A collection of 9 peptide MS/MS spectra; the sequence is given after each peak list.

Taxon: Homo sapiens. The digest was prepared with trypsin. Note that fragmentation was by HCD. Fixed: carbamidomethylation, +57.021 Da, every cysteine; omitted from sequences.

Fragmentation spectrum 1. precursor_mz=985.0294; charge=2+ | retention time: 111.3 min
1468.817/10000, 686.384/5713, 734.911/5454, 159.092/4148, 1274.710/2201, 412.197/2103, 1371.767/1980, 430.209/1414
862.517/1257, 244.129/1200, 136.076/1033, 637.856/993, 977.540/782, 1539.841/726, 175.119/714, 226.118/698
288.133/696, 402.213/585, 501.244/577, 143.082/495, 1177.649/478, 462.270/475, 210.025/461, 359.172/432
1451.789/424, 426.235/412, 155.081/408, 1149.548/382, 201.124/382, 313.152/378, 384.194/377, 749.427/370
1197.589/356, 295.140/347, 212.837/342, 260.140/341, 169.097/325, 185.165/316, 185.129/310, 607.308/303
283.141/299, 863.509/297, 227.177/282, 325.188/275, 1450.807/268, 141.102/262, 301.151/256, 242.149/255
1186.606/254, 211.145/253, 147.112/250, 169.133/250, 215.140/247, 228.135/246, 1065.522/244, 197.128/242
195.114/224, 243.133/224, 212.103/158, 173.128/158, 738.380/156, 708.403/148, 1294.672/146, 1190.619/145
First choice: (+43.01)-VTWAPPPSIDLTNFLVR, very high
Chemical formula: C92H141N23O25
Intensity explained: 83%
Protein match: Fibronectin (FN1, P02751)
Fragment annotation: 1468.817 is y13, 686.384 is y12++, 734.911 is y13++, 159.092 is immonium W, 1274.710 is y11, 412.197 is b3-H2O, 1371.767 is y12, 430.209 is b3, 862.517 is y7, 244.129 is b2, 637.856 is y11++, 977.540 is y8, 1539.841 is y14, 175.119 is y1, 226.118 is b2-H2O, 288.133 is TW internal, 402.213 is a3, 501.244 is b4, 143.082 is b1, 1177.649 is y10, 359.172 is TWA internal, 1451.789 is y13-NH3, 201.124 is SI internal, 749.427 is y6, 260.140 is TW-CO internal, 169.097 is AP internal, 607.308 is PPPSID internal, 1450.807 is y13-H2O, 141.102 is AP-CO internal, 215.140 is LT internal, 197.128 is LT-H2O internal, 195.114 is PP internal, 173.128 is SI-CO internal

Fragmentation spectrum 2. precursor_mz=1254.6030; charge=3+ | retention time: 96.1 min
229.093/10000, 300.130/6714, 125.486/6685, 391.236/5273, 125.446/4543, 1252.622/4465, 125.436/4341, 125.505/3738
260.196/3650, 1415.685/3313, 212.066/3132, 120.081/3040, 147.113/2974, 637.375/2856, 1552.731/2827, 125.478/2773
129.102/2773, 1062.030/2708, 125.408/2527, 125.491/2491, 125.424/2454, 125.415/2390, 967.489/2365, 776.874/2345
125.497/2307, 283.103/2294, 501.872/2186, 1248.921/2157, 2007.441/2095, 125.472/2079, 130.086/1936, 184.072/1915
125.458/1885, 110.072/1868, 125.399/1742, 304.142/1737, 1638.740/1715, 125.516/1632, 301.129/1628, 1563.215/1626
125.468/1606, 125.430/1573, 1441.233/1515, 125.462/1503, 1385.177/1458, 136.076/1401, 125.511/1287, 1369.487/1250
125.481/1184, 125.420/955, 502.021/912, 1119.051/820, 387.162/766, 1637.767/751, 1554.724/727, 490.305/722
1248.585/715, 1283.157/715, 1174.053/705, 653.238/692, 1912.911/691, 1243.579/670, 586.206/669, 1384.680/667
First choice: NNASTDYDLSDKSINPLGGFVHYGEVTNDFVMLK via the M+1 peak, high
Chemical formula: C166H250N42O56S
Intensity explained: 52%
Protein match: Large ribosomal subunit protein uL3 (RPL3, P39023)
Fragment annotation: 229.093 is b2, 300.130 is b3, 391.236 is y3, 1252.622 is y11, 260.196 is y2, 1415.685 is y12, 212.066 is b2-NH3, 120.081 is immonium F, 147.113 is y1, 637.375 is y5, 1552.731 is y13, 129.102 is y1-H2O, 1062.030 is y19++, 967.489 is y8, 776.874 is y13++, 283.103 is b3-NH3, 1248.921 is precursor-NH3+++ isotope, 130.086 is y1-NH3, 110.072 is immonium H, 301.129 is HY internal, 136.076 is immonium Y, 1119.051 is y20++, 387.162 is b4, 490.305 is y4, 1248.585 is precursor-NH3+++, 1283.157 is y23++, 1912.911 is y17, 586.206 is b6-NH3

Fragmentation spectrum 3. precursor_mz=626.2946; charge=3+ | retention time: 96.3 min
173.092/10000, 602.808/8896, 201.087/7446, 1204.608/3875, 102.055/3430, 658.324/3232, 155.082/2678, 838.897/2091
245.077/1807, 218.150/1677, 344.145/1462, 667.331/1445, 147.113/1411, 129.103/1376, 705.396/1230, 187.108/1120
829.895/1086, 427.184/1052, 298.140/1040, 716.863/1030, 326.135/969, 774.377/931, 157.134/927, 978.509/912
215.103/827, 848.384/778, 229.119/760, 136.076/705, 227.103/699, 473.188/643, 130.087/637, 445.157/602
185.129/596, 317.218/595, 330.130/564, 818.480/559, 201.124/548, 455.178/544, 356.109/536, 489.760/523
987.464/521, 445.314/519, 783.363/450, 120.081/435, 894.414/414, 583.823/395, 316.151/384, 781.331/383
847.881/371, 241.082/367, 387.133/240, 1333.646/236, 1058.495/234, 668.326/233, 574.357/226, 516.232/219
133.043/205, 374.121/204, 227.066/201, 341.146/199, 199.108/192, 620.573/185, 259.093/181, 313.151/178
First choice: AEEDVEPECIMEKVAK, very high
Chemical formula: C78H129N19O30S2
Intensity explained: 84%
Protein match: Drebrin-like protein (DBNL, Q9UJU6)
Fragment annotation: 173.092 is a2, 602.808 is y10++, 201.087 is b2, 1204.608 is y10, 102.055 is immonium E, 658.324 is y11-H2O++, 838.897 is y14++, 245.077 is ED internal, 218.150 is y2, 344.145 is EDV internal, 667.331 is y11++, 147.113 is y1, 129.103 is y1-H2O, 705.396 is y6, 187.108 is DV-CO internal, 829.895 is y14-H2O++, 716.863 is y12++, 326.135 is EDV-H2O internal, 774.377 is y13++, 978.509 is y8, 215.103 is DV internal, 229.119 is VE internal, 227.103 is EP internal, 473.188 is EEDV internal, 130.087 is y1-NH3, 445.157 is b4, 317.218 is y3, 330.130 is b3, 818.480 is y7, 201.124 is y2-NH3, 356.109 is EED-H2O internal, 489.760 is y8++, 445.314 is y4, 894.414 is y15-H2O++, 241.082 is EE-H2O internal, 387.133 is PEC internal, 1333.646 is y11, 574.357 is y5, 133.043 is immonium C(cam), 374.121 is EED internal, 227.066 is ED-H2O internal, 199.108 is EP-CO internal, 259.093 is EE internal

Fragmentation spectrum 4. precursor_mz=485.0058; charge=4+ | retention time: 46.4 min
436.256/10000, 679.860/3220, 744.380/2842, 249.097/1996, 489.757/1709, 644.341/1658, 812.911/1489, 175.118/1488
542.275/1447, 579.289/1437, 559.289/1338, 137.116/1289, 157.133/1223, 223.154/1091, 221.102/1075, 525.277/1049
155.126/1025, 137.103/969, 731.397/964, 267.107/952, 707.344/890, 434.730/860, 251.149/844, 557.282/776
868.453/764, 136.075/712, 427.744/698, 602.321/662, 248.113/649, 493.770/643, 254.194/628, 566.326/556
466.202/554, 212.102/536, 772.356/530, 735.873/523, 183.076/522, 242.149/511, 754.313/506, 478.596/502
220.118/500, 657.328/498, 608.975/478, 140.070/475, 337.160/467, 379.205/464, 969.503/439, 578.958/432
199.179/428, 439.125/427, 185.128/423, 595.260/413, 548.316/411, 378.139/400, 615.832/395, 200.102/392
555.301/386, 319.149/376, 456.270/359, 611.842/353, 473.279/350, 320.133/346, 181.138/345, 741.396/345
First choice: LAQHEAGLMDLREALNR, very high
Chemical formula: C81H137N27O26S
Intensity explained: 60%
Protein match: Laminin subunit alpha-5 (LAMA5, O15230)
Fragment annotation: 436.256 is y7++, 679.860 is y12++, 744.380 is y13++, 249.097 is HE-H2O internal, 644.341 is y11++, 812.911 is y14++, 175.118 is y1, 542.275 is y14+++, 579.289 is b5, 559.289 is y9++, 157.133 is a2, 267.107 is HE internal, 707.344 is b7, 427.744 is y7-NH3++, 602.321 is y5, 493.770 is y8++, 466.202 is AQHE internal, 735.873 is y13-NH3++, 242.149 is AGL internal, 337.160 is AQH internal, 969.503 is y8-NH3, 185.128 is b2, 615.832 is y10++, 200.102 is AQ internal, 473.279 is y4, 741.396 is y6-NH3

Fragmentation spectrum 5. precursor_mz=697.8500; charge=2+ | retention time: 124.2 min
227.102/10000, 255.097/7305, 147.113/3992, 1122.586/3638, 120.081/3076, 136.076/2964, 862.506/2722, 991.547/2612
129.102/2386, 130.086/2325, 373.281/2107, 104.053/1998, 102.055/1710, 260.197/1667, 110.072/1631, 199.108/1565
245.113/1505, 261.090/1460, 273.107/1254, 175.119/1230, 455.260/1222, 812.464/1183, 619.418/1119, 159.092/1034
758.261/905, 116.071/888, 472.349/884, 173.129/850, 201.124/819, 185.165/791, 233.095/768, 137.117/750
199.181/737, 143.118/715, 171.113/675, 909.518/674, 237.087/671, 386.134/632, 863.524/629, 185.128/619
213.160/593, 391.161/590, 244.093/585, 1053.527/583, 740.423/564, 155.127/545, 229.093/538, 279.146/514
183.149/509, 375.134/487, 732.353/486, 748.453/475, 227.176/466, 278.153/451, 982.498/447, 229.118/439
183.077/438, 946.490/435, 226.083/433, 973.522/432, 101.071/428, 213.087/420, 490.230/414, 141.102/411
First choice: (+42.01)-TEMENEFVLIK, very high
Chemical formula: C62H99N13O21S
Intensity explained: 59%
Protein match: Keratin, type II cytoskeletal 8 (KRT8, P05787)
Fragment annotation: 255.097 is b2-H2O, 147.113 is y1, 1122.586 is y9, 120.081 is immonium F, 862.506 is y7, 991.547 is y8, 129.102 is y1-H2O, 130.086 is y1-NH3, 373.281 is y3, 104.053 is immonium M, 102.055 is immonium E, 260.197 is y2, 245.113 is a2, 261.090 is EM internal, 273.107 is b2, 619.418 is y5, 758.261 is b6-H2O, 116.071 is a1, 472.349 is y4, 185.165 is VL-CO internal, 233.095 is EM-CO internal, 199.181 is LI-CO internal, 386.134 is b3-H2O, 213.160 is VL internal, 391.161 is NEF internal, 244.093 is EN internal, 375.134 is MEN internal, 748.453 is y6, 227.176 is LI internal, 226.083 is EN-H2O internal, 490.230 is NEFV internal

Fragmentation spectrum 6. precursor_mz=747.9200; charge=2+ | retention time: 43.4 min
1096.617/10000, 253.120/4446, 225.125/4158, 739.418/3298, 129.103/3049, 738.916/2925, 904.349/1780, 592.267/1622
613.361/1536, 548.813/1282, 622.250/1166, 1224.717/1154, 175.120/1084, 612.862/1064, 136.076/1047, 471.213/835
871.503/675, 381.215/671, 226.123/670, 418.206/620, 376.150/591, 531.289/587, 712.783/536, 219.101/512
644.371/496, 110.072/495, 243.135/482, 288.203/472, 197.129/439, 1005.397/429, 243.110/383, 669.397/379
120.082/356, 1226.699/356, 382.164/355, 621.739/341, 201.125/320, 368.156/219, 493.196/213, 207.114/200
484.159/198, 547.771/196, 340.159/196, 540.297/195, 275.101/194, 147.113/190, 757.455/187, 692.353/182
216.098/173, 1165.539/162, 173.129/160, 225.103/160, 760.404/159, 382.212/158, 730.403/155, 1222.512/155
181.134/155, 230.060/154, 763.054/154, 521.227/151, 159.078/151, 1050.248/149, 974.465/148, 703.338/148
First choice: (+42.01)-DLKPQNLLINER, very high
Chemical formula: C65H111N19O21
Intensity explained: 57%
Fragment annotation: 1096.617 is y9, 253.120 is b2-H2O, 739.418 is precursor-NH3++, 738.916 is precursor-H2O++, 613.361 is y10++ isotope, 548.813 is y9++, 1224.717 is y10, 175.120 is y1, 612.862 is y10++, 871.503 is y7, 381.215 is b3-H2O, 418.206 is y3, 531.289 is y4, 644.371 is y5, 243.135 is a2, 243.110 is QN internal, 669.397 is y11++, 540.297 is y9-NH3++, 757.455 is y6

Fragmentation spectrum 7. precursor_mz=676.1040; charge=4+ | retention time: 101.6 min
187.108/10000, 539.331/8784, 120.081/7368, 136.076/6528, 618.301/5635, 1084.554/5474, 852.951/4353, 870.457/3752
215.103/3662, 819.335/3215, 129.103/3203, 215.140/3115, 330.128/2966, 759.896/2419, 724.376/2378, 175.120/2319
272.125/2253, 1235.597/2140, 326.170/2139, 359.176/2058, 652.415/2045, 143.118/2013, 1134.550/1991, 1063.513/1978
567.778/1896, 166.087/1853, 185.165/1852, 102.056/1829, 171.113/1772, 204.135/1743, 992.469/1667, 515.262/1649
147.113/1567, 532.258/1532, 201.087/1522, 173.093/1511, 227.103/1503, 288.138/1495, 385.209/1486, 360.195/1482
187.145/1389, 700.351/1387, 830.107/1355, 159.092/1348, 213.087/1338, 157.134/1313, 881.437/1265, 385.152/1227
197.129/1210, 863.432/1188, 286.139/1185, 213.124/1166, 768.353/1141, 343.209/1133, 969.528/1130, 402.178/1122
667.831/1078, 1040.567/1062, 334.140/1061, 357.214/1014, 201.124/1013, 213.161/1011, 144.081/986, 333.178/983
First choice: DVGLVKEEVDVAVITAAECLKEEGK, very high
Chemical formula: C116H197N29O42S
Intensity explained: 42%
Protein match: Zinc finger FYVE domain-containing protein 16 (ZFYVE16, Q7Z3T8)
Fragment annotation: 187.108 is a2, 618.301 is y11++, 1084.554 is b10, 870.457 is b8, 215.103 is b2, 129.103 is y1-H2O, 759.896 is y14++, 724.376 is y13++, 272.125 is b3, 1235.597 is y11, 1134.550 is y10, 1063.513 is y9, 567.778 is y10++, 102.056 is immonium E, 204.135 is y2, 992.469 is y8, 147.113 is y1, 532.258 is y9++, 385.209 is b4, 863.432 is y7, 286.139 is DVA internal, 969.528 is b9, 357.214 is a4, 333.178 is y3

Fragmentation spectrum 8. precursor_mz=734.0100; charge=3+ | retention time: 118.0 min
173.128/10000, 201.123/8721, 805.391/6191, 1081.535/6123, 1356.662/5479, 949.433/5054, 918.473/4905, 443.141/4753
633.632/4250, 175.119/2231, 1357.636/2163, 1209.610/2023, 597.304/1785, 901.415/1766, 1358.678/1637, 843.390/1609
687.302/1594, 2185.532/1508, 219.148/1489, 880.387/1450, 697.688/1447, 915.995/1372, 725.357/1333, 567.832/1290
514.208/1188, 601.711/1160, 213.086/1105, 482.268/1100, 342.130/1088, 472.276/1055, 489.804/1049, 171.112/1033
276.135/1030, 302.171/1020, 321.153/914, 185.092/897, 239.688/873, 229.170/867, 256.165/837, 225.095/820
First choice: SLTPDDDVFQYLAHTYASR via the M+1 peak, high
Chemical formula: C98H143N25O33
Intensity explained: 65%
Protein match: Carboxypeptidase M (CPM, P14384)
Fragment annotation: 173.128 is a2, 201.123 is b2, 805.391 is y7, 1081.535 is y9, 1356.662 is y11, 949.433 is y16++, 918.473 is y8, 443.141 is PDDD internal, 175.119 is y1, 1209.610 is y10, 597.304 is y5, 843.390 is b8, 213.086 is PD internal, 276.135 is FQ internal, 302.171 is b3, 185.092 is PD-CO internal

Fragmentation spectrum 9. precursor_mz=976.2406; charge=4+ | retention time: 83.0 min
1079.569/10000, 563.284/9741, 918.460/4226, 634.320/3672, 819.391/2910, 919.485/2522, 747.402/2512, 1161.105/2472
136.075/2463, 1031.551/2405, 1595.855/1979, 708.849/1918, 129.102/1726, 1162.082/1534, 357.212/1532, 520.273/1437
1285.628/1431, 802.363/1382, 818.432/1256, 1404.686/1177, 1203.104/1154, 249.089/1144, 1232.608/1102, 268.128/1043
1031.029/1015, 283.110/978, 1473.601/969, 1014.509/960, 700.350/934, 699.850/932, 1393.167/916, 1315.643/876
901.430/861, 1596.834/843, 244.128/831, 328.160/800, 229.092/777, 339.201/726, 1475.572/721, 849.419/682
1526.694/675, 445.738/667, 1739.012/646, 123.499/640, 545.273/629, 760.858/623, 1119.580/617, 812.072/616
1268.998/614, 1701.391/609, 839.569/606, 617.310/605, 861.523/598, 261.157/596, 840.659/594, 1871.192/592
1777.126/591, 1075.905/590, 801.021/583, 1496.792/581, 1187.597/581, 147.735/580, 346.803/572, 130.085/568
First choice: KDLYANNVLSGGTTM(+15.99)YPGIADRMQKEITALAPSTMK, high
Chemical formula: C168H277N45O55S3
Intensity explained: 69%
Fragment annotation: 1079.569 is y20++, 563.284 is y5, 918.460 is b8, 634.320 is y6, 819.391 is b7, 919.485 is y9, 747.402 is y7, 1161.105 is y21++, 136.075 is immonium Y, 1031.551 is b9, 708.849 is b14-H2O++, 129.102 is y1-H2O, 357.212 is b3, 520.273 is b4, 802.363 is b7-NH3, 818.432 is y8, 249.089 is TM(+15.99) internal, 1232.608 is b12, 1031.029 is y19++, 1014.509 is b9-NH3, 1315.643 is b13-H2O, 901.430 is b8-NH3, 244.128 is b2, 328.160 is NNV internal, 229.092 is NN internal, 339.201 is b3-H2O, 545.273 is y5-H2O, 130.085 is y1-NH3